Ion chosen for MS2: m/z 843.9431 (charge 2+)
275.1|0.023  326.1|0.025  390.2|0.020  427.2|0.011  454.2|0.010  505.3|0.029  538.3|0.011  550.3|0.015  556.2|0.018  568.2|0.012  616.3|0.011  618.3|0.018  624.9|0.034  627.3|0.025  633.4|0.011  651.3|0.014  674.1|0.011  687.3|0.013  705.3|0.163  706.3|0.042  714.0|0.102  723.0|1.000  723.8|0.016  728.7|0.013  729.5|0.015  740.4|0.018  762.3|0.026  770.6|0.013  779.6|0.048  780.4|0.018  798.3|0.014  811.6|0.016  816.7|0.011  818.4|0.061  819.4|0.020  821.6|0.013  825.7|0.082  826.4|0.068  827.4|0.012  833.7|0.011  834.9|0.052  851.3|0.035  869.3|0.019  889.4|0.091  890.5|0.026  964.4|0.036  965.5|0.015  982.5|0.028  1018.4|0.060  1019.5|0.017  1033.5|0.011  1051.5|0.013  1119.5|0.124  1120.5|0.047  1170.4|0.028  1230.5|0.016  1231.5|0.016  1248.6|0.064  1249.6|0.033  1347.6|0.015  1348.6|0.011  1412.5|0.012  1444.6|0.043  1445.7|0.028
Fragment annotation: y2 at 275.1 | y3 at 390.2 | y4 at 505.3 | y5 at 618.3 | y6 at 705.3 | y7 at 818.4 | y8 at 889.4 | y9 at 1018.4 | y10 at 1119.5 | y11 at 1248.6 | y11++ at 624.9 | y13 at 1444.6 | y13++ at 723.0 | y14++ at 779.6 | b7 at 798.3 | b9 at 982.5 | y13-H2O++ at 714.0 | b8-H2O at 851.3 | b9-H2O at 964.4 | p-H2O++ at 834.9 | y6 isotope at 706.3 | y7 isotope at 819.4 | y8 isotope at 890.5 | b9-H2O isotope at 965.5 | y9 isotope at 1019.5 | y10 isotope at 1120.5 | y11 isotope at 1249.6 | y13 isotope at 1445.7
Proposed sequence: ELPVETEAISIDDKK [confident, 99%]
Calculated monoisotopic mass: 1685.8723 Da
Explained intensity: 77%
Bond coverage: 12 of 14
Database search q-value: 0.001
Measured neutral mass: 1685.872 Da
Residues whose order the peaks leave open: P3-V4

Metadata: Proteins were digested with trypsin. Instrument: LTQ Orbitrap Velos, CID. Low-resolution MS/MS; allow 0.5 m/z on fragment masses.